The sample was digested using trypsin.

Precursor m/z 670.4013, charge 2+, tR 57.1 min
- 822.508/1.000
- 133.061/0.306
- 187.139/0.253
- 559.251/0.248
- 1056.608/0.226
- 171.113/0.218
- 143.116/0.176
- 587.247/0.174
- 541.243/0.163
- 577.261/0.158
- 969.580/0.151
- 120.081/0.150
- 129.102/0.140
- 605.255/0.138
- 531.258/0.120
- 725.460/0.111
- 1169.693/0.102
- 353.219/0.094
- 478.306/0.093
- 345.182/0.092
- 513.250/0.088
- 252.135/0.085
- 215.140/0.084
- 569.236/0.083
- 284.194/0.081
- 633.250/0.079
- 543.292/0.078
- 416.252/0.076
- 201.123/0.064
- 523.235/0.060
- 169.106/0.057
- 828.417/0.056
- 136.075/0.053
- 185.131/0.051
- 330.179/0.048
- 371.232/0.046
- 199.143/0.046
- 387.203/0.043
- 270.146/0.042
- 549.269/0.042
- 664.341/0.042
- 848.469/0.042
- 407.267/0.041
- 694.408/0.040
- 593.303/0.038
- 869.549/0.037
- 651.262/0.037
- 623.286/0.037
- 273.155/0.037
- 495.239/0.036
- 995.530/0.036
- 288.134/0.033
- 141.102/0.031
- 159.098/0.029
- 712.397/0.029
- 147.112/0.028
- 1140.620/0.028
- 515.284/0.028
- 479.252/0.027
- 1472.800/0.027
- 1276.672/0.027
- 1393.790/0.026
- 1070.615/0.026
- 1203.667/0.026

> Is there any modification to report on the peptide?
No, none.

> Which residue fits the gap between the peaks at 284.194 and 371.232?
The two peaks differ by 87.038; this matches serine (S), residue mass 87.032.

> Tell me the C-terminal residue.
Lysine [K].

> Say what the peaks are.
imm(F) 120.08, y1-18 129.10, a2 143.12, y1 147.11, b2 171.11, internal LS 201.12, internal APT-18 252.14, internal APT 270.15, b3 284.19, b4-18 353.22, b4 371.23, internal PPLV 407.27, y4 416.25, internal PPLVA 478.31, b7 712.40, y7 725.46, y8 822.51, y9 969.58, y10 1056.61, y11 1169.69

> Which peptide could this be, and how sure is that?
1) AVLSFPPLVAPTK [0.99]

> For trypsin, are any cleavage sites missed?
No site was missed.

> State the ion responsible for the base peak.
Peak at m/z 822.508, assigned y8: the last 8 residues (PPLVAPTK), charge 1+.

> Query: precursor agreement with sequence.
The expected m/z is 670.4028, making the error -2.3 ppm.

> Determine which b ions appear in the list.
b2, b3, b4 and b7.